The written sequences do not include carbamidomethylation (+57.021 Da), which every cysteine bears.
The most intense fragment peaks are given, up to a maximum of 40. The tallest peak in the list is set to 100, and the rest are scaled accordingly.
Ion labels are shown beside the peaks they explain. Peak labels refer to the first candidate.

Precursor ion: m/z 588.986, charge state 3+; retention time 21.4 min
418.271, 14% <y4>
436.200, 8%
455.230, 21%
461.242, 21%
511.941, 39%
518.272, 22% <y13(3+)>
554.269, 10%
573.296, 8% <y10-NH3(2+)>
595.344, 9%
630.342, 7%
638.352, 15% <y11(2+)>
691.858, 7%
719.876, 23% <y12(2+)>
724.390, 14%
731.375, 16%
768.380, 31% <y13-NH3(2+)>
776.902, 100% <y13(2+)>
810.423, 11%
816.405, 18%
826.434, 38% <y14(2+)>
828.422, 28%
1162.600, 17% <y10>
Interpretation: LVNYLDEKKEDTGIK
Conf.: 90%
Next best: none close
PTMs: none | Chemical formula: C78H129N19O27 | Monoisotopic mass: 1763.9305 Da | Intensity explained: 56% | Backbone bonds with an ion: 6 of 14 | Measured neutral mass: 1763.936 Da | Stretches of unproven order: D6-D11, T12-K15

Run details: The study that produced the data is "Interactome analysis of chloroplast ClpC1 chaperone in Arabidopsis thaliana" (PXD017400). Taxonomy: Arabidopsis thaliana. Experimental condition: material: rosette leaf, StrepTactin affinity eluate. Digestion: trypsin. Measured on Q Exactive.